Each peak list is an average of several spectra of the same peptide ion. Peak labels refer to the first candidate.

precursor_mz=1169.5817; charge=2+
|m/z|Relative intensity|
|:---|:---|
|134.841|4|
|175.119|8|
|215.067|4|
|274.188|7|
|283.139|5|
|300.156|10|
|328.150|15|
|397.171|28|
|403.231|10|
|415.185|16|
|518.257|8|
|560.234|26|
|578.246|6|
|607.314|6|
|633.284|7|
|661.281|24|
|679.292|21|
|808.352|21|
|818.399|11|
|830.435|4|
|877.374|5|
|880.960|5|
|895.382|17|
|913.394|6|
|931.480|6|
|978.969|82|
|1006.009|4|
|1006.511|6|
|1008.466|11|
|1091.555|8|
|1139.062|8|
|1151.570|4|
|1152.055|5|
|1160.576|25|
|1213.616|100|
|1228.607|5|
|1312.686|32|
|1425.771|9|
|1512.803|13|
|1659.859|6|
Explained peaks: y1 +R 175.119, y2 +V 274.188, y3 +E 403.231, y4 +D 518.257, y5 +D 633.284, y7 +GK 818.399, y8 +L 931.480, y11 +PNA 1213.616, y11++ 607.314, y12 +V 1312.686, y13 +I 1425.771, y14 +S 1512.803, y15 +F 1659.859, y15++ 830.435, y16++ +T 880.960, y18++ +SY 1006.009, b2 +(ac)-DG 215.067, b3 +I 328.150, b4 +S 415.185, b5 +Y 578.246, b6 +T 679.292, b8 +FS 913.394, b4-H2O 397.171, b5-H2O 560.234, b6-H2O 661.281, b7-H2O 808.352, b8-H2O 895.382, b9-H2O 1008.466, a3 300.156, precursor-H2O++ 1160.576, PNA internal 283.139, y18++ M+1 1006.511
Leading candidate: (ac)-DGISYTFSIVPNALGKDDEVR, near certain
Formula: C103H160N26O36; Calculated monoisotopic mass: 2337.1489 Da; Cleavages seen: 16 of 20; From protein: Formate acetyltransferase 1 (pflB, P09373); Organism: Escherichia coli; Residues whose order the peaks leave open: D1-G2, P11-A13, G15-K16

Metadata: The sample was sourced from Escherichia coli. The spectra were recorded with HCD fragmentation.